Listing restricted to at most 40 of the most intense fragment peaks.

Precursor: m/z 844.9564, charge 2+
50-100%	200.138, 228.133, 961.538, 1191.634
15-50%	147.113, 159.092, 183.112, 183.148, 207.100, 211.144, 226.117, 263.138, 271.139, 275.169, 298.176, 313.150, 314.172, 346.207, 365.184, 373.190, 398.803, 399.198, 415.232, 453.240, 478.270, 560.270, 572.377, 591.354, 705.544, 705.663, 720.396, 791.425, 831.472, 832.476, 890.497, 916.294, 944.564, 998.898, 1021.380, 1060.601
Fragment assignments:
y1: 147.113
a2: 200.138
b2: 228.133
int NGV: 271.139
int AEL: 314.172
y3: 365.184
b4: 399.198
y4: 478.270
y5: 591.354
y6: 720.396
y7: 791.425
y8: 890.497
y9: 961.538
y10: 1060.601
y11: 1191.634
Candidate: NLNGVMVAVAELLSMK (0.99)
Mods: none | Theoretical neutral mass: 1687.9001 Da | Backbone bonds with an ion: 12 of 15 | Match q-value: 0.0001 | From protein: Histone-lysine N-methyltransferase 2D (KMT2D, O14686) | Protein positions: 4795-4810 | Protein's organism: Homo sapiens | Precursor neutral mass: 1687.898 Da | Order taken from the database: N1-L2, N3-G4, S14-M15

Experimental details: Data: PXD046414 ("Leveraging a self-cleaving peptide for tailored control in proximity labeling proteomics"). Origin (species): Homo sapiens. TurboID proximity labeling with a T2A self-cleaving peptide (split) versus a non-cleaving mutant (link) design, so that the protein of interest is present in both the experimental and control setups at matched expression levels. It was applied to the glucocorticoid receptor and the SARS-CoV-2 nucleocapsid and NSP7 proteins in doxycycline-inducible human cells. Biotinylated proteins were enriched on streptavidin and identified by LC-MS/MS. Experimental condition: material: cells; extract: streptavidin pull-down of biotinylated proteins. enzyme=trypsin. Instrument | Q Exactive HF. The software merged each recognised isotope cluster into one peak at charge 1.